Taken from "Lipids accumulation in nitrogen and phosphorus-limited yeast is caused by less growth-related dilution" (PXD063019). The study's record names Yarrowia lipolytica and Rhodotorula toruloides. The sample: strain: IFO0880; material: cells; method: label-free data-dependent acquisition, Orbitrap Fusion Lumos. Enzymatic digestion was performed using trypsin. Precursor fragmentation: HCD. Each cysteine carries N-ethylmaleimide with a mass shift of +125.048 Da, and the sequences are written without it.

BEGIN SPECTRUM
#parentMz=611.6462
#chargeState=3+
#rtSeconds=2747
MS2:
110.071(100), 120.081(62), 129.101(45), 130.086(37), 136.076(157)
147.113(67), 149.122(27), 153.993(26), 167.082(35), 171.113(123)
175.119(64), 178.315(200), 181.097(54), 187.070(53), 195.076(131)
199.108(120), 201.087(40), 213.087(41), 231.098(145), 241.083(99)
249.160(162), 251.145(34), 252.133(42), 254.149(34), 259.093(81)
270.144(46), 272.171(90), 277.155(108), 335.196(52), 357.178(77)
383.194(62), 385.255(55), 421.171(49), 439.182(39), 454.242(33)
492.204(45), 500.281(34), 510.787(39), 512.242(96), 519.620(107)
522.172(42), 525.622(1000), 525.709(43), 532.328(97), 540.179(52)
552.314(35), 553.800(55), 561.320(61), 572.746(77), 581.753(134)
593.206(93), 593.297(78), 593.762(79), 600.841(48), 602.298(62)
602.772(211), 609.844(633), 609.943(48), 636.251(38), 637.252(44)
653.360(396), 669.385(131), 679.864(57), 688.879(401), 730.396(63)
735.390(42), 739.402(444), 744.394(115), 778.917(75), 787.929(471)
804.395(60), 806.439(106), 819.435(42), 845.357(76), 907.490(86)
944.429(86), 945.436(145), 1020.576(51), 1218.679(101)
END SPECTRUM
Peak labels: 175.119 [y1], 272.171 [y2], 385.255 [y3], 532.328 [y4], 669.385 [y5], 335.196 [y5++], 806.439 [y6], 907.490 [y7], 454.242 [y7++], 1020.576 [y8], 510.787 [y8++], 561.320 [y9++], 1218.679 [y10], 609.844 [y10++], 653.360 [y11++], 688.879 [y12++], 739.402 [y13++], 787.929 [y14++], 525.622 [y14+++], 259.093 [b2], 552.314 [y9-H2O++], 600.841 [y10-H2O++], 679.864 [y12-H2O++], 730.396 [y13-H2O++], 778.917 [y14-H2O++], 241.083 [b2-H2O], 439.182 [b4-H2O], 231.098 [a2], 171.113 [internal PT-CO], 181.097 [internal PT-H2O], 199.108 [internal PT], 252.133 [internal PTA-H2O], 270.144 [internal PTA], 357.178 [internal PTAS], 110.071 [Imm-H], 120.081 [Imm-F]
Candidate sequences:
1. EEPTASPTLTHHFLPR (0.99)
Elemental formula: C82H125N23O25
Monoisotopic mass: 1831.9217 Da
Error: -2.7 ppm
Cleavages seen: 14 of 15
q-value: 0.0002
Species: Rhodotorula toruloides
Observed mass: 1831.917 Da
Order not shown by the fragments: none